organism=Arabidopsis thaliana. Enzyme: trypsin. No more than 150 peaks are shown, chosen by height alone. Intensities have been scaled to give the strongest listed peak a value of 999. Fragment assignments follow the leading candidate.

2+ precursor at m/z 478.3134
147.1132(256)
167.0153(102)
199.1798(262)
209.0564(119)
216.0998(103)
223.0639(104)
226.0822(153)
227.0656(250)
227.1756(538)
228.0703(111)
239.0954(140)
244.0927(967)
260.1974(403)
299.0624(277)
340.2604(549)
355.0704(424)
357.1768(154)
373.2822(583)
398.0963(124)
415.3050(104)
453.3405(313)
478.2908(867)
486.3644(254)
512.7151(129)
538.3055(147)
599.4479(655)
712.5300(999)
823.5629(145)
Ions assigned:
147.1132,y1
260.1974,y2
373.2822,y3
486.3644,y4
599.4479,y5
712.5300,y6
244.0927,b2
357.1768,b3
823.5629,y7-NH3
226.0822,b2-H2O
227.0656,b2-NH3
216.0998,a2
199.1798,int. LL-CO
227.1756,int. LL
340.2604,int. LLI
453.3405,int. LLIL
Best hit: DQLLILLK
Match confidence: 0.99
PTMs: none
Monoisotopic mass: 954.6114 Da
Backbone bonds with an ion: 6 of 7
Neutral mass: 954.612 Da